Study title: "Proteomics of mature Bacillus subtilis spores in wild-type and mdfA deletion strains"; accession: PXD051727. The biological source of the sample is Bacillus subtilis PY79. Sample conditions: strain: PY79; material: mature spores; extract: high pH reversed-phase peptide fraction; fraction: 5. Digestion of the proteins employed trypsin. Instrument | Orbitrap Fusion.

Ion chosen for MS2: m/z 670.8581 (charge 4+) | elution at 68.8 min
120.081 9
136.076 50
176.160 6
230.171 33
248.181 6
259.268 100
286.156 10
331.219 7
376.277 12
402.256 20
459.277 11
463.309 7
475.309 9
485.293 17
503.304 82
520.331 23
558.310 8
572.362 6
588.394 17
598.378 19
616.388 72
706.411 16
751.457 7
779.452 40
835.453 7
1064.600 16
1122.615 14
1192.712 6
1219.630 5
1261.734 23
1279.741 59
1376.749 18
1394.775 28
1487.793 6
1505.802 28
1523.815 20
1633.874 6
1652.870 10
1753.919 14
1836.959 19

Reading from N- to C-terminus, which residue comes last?
K (lysine).

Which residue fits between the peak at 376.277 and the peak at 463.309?
A difference of 87.032 is observed; it matches serine (S), residue mass 87.032.

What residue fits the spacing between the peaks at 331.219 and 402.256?
The peaks are 71.037 apart, matching alanine (A) with residue mass 71.037.

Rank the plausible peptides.
[TMT6plex]-TATIYMTFENSK[TMT6plex]EWGSK[TMT6plex]
Conf.: 90%

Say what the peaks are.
{"Imm-F": 120.081, "Imm-Y": 136.076, "cleaved tag": 230.171, "b1+": 331.219, "y1+": 376.277, "b2+": 402.256, "y2+": 463.309, "a3+": 475.309, "b3-H2O+": 485.293, "b3+": 503.304, "y3+": 520.331, "a4+": 588.394, "b4-H2O+": 598.378, "b4+": 616.388, "y4+": 706.411, "a5+": 751.457, "b5+": 779.452, "y5+": 835.453, "y6+": 1192.712, "y7-H2O+": 1261.734, "y7+": 1279.741, "y8-NH3+": 1376.749, "y9-NH3+": 1505.802, "y10-NH3+": 1652.870, "y11-NH3+": 1753.919}

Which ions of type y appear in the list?
y1, y2, y3, y4, y5, y6 and y7.

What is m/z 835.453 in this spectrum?
The ion y5+ accounts for m/z 835.453: the last 5 residues (EWGSK), charge 1+.

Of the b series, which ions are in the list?
b1, b2, b3, b4 and b5.

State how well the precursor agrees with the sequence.
Theoretical m/z = 670.8619, thus error = -5.7 ppm.